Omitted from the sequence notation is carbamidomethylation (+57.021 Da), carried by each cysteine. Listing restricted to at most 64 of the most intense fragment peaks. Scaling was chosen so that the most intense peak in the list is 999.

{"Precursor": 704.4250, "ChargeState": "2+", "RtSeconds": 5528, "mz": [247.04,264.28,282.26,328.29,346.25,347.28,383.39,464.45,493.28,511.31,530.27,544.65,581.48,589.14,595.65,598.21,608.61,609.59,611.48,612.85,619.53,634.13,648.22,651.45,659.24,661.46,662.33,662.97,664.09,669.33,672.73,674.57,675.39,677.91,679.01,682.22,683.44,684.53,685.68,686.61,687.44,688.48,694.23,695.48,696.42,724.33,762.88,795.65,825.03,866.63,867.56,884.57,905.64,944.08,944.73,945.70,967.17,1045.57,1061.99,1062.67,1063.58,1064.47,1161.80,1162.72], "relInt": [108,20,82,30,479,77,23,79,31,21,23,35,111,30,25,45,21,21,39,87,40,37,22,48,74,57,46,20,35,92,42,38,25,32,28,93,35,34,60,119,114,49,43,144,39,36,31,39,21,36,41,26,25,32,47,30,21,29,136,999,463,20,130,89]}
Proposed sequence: M[+15.9949]VVPVAALFTPLK[+6.0201], 99%
Mods: oxidation on M1 and a heavy SILAC label on K13
Chemical formula: C61[13C]6H112N14O16S
Calculated monoisotopic mass: 1406.8303 Da
Mass error: +3.7 ppm
Share of listed intensity explained: 56%
From protein: Protein transport protein Sec23A (Sec23a, Q01405)
Residues: 34-46
Stretches of unproven order: M1-V2, P4-V5, A7-L8, T10-K13
Peak annotations: 1062.67 [y10]; 346.25 [b3]; 1063.58 [y10 13C]; 695.48 [parent-H2O 2+]; 1161.80 [y11]; 581.48 [y11 2+]; 247.04 [b2]; 1162.72 [y11 13C]; 464.45 [y4]; 944.73 [b9]; 611.48 [y5]; 795.65 [y7]; 866.63 [y8]; 945.70 [b9 13C]; 328.29 [b3-H2O]

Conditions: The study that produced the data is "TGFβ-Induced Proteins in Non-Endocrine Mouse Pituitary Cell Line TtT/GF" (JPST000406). Sample: Mus musculus. Sample conditions: strain: TtT/GF; material: cultured cells; silac mix: vehicle (light) and TGFβ (heavy); fraction: fraction 24. The protease here was trypsin. Instrument = LTQ Orbitrap. Fragment masses are of low resolution, good to about 0.5 m/z.